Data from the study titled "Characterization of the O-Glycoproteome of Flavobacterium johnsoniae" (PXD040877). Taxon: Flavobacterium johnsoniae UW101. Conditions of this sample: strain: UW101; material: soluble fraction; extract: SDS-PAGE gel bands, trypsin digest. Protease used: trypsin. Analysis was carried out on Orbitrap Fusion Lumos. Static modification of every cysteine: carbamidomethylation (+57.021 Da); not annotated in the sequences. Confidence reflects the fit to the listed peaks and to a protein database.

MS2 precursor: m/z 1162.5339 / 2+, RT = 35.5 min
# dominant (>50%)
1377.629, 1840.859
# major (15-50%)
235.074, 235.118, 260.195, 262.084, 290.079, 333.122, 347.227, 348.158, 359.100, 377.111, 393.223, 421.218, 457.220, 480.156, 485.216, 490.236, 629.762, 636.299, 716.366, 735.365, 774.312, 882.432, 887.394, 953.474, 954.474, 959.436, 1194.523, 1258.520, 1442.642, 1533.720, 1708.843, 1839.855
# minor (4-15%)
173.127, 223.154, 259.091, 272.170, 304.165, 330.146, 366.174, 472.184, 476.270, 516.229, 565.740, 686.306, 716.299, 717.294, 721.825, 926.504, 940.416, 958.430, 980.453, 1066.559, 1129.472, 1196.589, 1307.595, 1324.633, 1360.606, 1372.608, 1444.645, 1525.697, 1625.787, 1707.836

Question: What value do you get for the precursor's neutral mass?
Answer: 2323.053 Da, i.e. (m/z − 1.00728) × 2.

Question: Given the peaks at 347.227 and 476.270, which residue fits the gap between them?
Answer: The interval measures 129.043 and matches glutamate (E), residue mass 129.043.

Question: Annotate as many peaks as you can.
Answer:
- 260.195: y2 +IK
- 347.227: y3 +S
- 476.270: y4 +E
- 636.299: y5 +C
- 735.365: y6 +V
- 882.432: y7 +F
- 953.474: y8 +A
- 1066.559: y9 +I
- 1324.633: y11 +EE
- 1839.855: y16
- 235.074: b2 +M[Oxidation]S
- 348.158: b3 +I
- 485.216: b4 +H
- 1129.472: b10
- 1258.520: b11 +E
- 629.762: b11 2+
- 686.306: b12 2+ +I
- 1442.642: b13 +A
- 721.825: b13 2+
- 980.453: y17-NH3 2+
- 330.146: b3-H2O
- 421.218: b4-CH4SO
- 1194.523: b11-CH4SO
- 457.220: a4
- 359.100: internal CES-H2O
- 377.111: internal CES
- 516.229: internal PTTTD
- 954.474: y8 13C

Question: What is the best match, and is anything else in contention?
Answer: M[Oxidation]SIHPTTTDEEIAFVCESIK
Match confidence: very strong
Probably co-isolated: M[Oxidation]NAM[Oxidation]ISLGVPYSAQDVENAQR, 2+, precursor 1163.53. Ions: b2 262.084, b3 333.122, b4 480.156, y6 716.366, y12 1377.629, y14 1533.720